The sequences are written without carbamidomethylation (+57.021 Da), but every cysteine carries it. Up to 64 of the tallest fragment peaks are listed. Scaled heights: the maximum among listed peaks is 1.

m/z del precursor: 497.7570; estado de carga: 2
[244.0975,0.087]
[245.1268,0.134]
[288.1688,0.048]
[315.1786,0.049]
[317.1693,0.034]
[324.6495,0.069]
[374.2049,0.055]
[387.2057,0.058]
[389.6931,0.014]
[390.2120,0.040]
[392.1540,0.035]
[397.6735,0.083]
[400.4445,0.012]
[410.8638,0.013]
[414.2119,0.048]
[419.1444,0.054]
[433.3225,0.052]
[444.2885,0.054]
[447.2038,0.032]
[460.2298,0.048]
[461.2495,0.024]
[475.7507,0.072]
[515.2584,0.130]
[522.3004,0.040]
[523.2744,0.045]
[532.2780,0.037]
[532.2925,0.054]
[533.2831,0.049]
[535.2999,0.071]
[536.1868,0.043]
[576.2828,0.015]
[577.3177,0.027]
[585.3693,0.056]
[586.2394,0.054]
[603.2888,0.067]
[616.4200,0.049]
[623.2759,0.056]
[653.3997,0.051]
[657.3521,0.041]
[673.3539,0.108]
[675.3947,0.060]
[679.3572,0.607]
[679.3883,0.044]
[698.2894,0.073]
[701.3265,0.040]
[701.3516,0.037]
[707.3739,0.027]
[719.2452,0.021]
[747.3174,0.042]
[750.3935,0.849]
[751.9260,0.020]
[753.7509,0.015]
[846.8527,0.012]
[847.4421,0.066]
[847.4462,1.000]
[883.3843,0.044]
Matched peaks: y3 +GWK 390.2120; y4 +A 461.2495; y5 +A 532.2925; y6 +F 679.3572; y7 +A 750.3935; y8 +P 847.4462; b2 +FP 245.1268; y5-NH3 515.2584; a3 288.1688; internal PAFA 387.2057
Sequences that fit: {"FPAFAAGWK": 0.90}
PTMs: none; Elemental formula: C51H67N11O10; Calculated mass: 993.5072 Da; Error: -7.8 ppm; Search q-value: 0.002; Measured neutral mass: 993.499 Da; Cleavage: one end was not made by the enzyme; Residues whose order the peaks leave open: G7-K9

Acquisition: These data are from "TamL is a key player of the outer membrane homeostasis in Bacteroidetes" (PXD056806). The sample analysed here came from Flavobacterium johnsoniae. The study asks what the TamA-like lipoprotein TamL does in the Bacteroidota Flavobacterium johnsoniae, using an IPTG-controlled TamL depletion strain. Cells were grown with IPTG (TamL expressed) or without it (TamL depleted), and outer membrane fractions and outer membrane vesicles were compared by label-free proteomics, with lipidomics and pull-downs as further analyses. The digestion used trypsin. Spectra from timsTOF Pro.